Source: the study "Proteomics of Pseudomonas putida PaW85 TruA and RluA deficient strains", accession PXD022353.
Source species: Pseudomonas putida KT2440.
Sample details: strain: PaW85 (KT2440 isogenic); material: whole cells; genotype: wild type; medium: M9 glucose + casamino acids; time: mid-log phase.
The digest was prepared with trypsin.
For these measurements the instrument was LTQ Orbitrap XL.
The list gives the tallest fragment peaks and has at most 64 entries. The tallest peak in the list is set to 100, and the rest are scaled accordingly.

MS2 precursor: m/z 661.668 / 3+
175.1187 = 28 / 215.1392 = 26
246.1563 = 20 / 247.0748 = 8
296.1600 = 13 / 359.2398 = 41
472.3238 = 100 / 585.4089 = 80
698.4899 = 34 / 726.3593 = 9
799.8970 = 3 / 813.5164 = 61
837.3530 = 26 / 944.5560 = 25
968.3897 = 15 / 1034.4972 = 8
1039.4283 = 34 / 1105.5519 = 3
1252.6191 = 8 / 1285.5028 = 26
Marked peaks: {"y1": 175.1187, "y2": 246.1563, "internal DM": 247.0748, "y3": 359.2398, "y4": 472.3238, "y5": 585.4089, "y6": 698.4899, "y7": 813.5164, "b7": 837.3530, "y8": 944.5560, "b8": 968.3897, "b9": 1039.4283, "b11": 1285.5028}
First choice: KFGC(+57.02)QTDMAMDLLILAR
ID confidence: 99%
Modifications: carbamidomethylation on C4 | Matched intensity: 88% | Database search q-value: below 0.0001 | Source protein: ornithine decarboxylase (speC, Q88PI6) | Neutral mass: 1981.982 Da